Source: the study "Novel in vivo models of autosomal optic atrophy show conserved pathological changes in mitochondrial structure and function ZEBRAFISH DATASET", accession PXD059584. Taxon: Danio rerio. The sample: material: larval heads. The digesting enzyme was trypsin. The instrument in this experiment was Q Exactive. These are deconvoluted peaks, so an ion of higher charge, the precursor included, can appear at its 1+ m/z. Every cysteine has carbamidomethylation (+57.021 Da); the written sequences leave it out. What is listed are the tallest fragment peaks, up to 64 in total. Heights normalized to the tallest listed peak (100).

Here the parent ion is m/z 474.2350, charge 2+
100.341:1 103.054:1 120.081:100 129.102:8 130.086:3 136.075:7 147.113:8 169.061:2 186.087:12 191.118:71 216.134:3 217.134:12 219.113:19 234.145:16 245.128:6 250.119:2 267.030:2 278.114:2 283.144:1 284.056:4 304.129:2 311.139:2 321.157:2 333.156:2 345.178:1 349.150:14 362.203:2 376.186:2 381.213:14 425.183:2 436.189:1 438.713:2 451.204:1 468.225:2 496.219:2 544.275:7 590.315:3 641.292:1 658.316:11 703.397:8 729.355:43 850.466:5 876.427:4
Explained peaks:
| m/z | ion |
|---|---|
| 120.081 | imm. F |
| 191.118 | a2 |
| 729.355 | y6 |
| 219.113 | b2 |
| 234.145 | y2 |
| 381.213 | y3 |
| 349.150 | int ANY |
| 186.087 | int AN |
| 658.316 | y5 |
| 129.102 | y1-H2O |
| 147.113 | y1 |
| 136.075 | imm. Y |
| 544.275 | y4 |
| 876.427 | y7 |
| 216.134 | y2-H2O |
| 130.086 | y1-NH3 |
| 250.119 | int NY-CO |
| 425.183 | int NYF |
| 278.114 | int NY |
| 438.713 | y7²⁺ |
| 496.219 | int FANY |
| 311.139 | int YF |
| 333.156 | int FAN |
| 641.292 | y5-NH3 |
| 283.144 | int YF-CO |
Candidates, best first: {"AFANYFSK": "very high, 99%"}
Elemental formula: C46H62N10O12 | Calculated mass: 946.4549 Da | Explained intensity: 86% | Bond coverage: 7 of 7 | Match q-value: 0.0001 | Protein match: Cytochrome b-c1 complex subunit 8 (uqcrq, F1QEJ5) | Protein positions: 26-33 | Taxon: Danio rerio | Neutral mass: 946.455 Da | Residues the ladder does not order: none